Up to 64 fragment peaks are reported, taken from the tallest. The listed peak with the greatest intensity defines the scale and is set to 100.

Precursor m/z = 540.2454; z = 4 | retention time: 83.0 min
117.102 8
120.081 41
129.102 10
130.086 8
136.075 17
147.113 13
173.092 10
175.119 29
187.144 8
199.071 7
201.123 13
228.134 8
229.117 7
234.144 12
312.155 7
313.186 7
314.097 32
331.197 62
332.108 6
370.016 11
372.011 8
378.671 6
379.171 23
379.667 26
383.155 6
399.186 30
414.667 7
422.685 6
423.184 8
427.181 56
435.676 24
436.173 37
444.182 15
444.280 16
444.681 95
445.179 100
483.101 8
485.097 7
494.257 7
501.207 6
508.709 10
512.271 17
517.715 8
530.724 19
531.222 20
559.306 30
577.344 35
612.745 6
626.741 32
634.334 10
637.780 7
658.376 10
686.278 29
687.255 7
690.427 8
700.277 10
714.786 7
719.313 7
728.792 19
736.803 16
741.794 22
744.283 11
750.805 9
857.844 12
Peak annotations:
120.081,imm. F
129.102,y1-H2O
130.086,y1-NH3
136.075,imm. Y
147.113,y1
228.134,b2
234.144,y2
313.186,y3-H2O
331.197,y3
444.280,y4
559.306,y5
637.780,y12++
658.376,y6
719.313,y13++
Candidates:
1. VQSGFTTYSGEGFTVDLPSK with a calcium ion in place of two protons (+37.947 Da) (unlocalised) 40%

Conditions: Source species: Marchantia polymorpha. Sample conditions: run type: fraction series; material: thallus with rhizoids; pooled conditions: Tak-1, Tak-2, Mpfer-1, Mpmri-1; extract: strong cation exchange fractionation; fraction: SCX fraction 5. Protease used: trypsin. The measurements used Q Exactive Plus as the mass spectrometer and HCD for fragmentation.